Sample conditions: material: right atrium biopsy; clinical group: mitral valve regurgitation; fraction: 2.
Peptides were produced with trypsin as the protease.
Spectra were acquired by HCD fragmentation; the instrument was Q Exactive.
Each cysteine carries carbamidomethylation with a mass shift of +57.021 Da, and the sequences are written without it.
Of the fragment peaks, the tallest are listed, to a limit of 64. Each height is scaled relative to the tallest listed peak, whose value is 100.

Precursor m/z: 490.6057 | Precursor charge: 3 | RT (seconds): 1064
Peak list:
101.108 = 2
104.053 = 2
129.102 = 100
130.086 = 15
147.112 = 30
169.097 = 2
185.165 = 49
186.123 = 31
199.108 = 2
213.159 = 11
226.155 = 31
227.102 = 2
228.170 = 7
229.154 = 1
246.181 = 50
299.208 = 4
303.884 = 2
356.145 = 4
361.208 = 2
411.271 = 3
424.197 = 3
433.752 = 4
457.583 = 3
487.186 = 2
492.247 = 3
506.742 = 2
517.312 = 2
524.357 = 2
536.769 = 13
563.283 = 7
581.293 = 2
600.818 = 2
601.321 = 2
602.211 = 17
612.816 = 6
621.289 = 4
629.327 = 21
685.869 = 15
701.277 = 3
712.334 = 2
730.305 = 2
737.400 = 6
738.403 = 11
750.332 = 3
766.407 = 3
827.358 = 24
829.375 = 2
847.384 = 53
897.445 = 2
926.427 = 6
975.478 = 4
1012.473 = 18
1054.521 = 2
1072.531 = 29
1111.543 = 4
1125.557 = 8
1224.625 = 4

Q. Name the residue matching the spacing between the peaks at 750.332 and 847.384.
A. Observed 97.052, residue mass 97.053, matched to proline (P).

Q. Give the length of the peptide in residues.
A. The peptide has 13 residues.

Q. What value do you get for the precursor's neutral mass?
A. 1468.795 Da; that is (m/z − 1.00728) times 3.

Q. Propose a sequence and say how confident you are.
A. VLGKPKPEEMN[Deamidated]VK (confidence 0.99)

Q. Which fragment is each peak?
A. 101.108 -> K immonium, 104.053 -> M immonium, 129.102 -> y1-H2O, 130.086 -> y1-NH3, 147.112 -> y1, 185.165 -> a2, 186.123 -> internal GK, 199.108 -> internal PE-CO, 213.159 -> b2, 226.155 -> internal KP, 227.102 -> internal PE, 228.170 -> y2-H2O, 229.154 -> y2-NH3, 246.181 -> y2, 299.208 -> internal LGK, 356.145 -> internal PEE, 361.208 -> y3, 411.271 -> internal GKPK, 424.197 -> y7++, 457.583 -> y12+++, 487.186 -> internal PEEM, 492.247 -> y4, 536.769 -> y9++, 581.293 -> internal PKPEE, 600.818 -> y10++, 601.321 -> y10++ isotope, 602.211 -> internal PEEMN[Deamidated], 612.816 -> b11++, 621.289 -> y5, 629.327 -> y11++, 685.869 -> y12++, 701.277 -> internal PEEMN[Deamidated]V, 712.334 -> internal PKPEEM, 750.332 -> y6, 829.375 -> y7-H2O, 847.384 -> y7, 975.478 -> y8, 1054.521 -> y9-H2O, 1072.531 -> y9, 1224.625 -> b11